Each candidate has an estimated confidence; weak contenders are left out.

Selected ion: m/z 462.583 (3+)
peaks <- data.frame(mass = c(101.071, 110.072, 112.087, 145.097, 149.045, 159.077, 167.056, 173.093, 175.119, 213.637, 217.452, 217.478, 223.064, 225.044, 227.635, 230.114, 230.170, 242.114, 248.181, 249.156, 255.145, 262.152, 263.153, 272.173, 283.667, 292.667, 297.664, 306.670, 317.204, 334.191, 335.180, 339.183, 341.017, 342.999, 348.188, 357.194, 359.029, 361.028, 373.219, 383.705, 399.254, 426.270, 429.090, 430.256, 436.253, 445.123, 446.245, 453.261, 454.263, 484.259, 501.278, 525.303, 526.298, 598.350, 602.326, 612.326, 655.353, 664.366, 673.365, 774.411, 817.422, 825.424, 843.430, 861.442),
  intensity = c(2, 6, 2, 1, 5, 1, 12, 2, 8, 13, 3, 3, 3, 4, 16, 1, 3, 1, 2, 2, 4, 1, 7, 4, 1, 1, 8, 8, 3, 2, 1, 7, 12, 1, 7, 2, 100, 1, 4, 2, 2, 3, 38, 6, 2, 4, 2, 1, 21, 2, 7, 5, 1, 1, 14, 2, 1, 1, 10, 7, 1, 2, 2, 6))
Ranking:
* (tmt)-SHASTATQTPR	0.99
Modifications: a TMT 6/10/11-plex tag on the N-terminus; Share of listed intensity explained: 41%; Protein's organism: Rattus norvegicus; Neutral mass: 1384.727 Da; Residues the ladder does not order: none
Labelled peaks:
m/z 175.12: y1 +R
m/z 272.17: y2 +P
m/z 373.22: y3 +T
m/z 501.28: y4 +Q
m/z 602.33: y5 +T
m/z 673.37: y6 +A
m/z 774.41: y7 +T
m/z 861.44: y8 +S
m/z 317.20: b1 +(tmt)-S
m/z 454.26: b2 +H
m/z 227.64: b2^2+
m/z 525.30: b3 +A
m/z 263.15: b3^2+
m/z 612.33: b4 +S
m/z 306.67: b4^2+
m/z 357.19: b5^2+ +T
m/z 255.15: y2-17
m/z 484.26: y4-17
m/z 655.35: y6-18
m/z 843.43: y8-18
m/z 436.25: b2-18
m/z 297.66: b4-18^2+
m/z 348.19: b5-18^2+
m/z 383.71: b6-18^2+
m/z 426.27: a2
m/z 101.07: immonium Q
m/z 110.07: immonium H
m/z 112.09: immonium R-17
m/z 230.17: whole tag

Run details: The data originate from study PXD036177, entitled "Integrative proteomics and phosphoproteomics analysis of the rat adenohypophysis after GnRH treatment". This sample is of Rattus norvegicus origin. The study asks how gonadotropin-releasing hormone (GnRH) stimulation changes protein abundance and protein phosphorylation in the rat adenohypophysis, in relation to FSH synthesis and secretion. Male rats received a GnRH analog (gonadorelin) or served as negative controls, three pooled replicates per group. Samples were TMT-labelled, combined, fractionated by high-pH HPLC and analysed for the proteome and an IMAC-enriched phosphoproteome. The digest was prepared with trypsin. Fragmentation by HCD; spectra measured on Q Exactive HF.